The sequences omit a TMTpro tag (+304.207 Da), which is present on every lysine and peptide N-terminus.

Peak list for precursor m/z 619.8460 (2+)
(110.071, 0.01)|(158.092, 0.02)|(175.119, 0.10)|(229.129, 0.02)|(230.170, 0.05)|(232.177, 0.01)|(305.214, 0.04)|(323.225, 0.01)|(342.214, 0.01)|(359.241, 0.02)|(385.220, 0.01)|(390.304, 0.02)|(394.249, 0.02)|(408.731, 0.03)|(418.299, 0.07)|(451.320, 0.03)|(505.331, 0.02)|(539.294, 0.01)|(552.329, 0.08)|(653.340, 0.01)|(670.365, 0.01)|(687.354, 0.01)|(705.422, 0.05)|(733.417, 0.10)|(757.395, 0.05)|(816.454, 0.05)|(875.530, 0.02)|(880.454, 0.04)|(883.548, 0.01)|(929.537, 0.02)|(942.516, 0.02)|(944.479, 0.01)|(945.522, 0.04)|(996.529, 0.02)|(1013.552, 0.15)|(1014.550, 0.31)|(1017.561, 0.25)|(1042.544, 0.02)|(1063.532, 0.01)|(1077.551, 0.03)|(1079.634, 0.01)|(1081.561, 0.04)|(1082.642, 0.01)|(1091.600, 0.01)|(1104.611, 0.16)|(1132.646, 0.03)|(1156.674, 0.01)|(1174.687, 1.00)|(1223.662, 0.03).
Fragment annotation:
* 175.119 = y1
* 359.241 = y3
* 418.299 = b1
* 505.331 = b2
* 733.417 = b4
* 880.454 = b5
* 158.092 = y1-17
* 229.129 = y2-17
* 342.214 = y3-17
* 670.365 = y6-64
* 757.395 = y7-64
* 816.454 = b5-64
* 929.537 = b6-64
* 390.304 = a1
* 705.422 = a4
* 305.214 = intact tag
Candidate sequences:
* LSNNM(ox)LAR	0.90
Mods: oxidation on M5
Intensity explained: 20%
Bond coverage: 5 of 7
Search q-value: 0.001
Order taken from the database: L6-A7

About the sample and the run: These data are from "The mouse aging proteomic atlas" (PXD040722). The sample derives from Mus musculus. Recorded for this sample: strain: C57BL/6J; genotype: wild type; mixed in run: ages 6, 15, 24 and 30 months. Protein digestion was performed with trypsin. Acquisition was done on Orbitrap Fusion Lumos.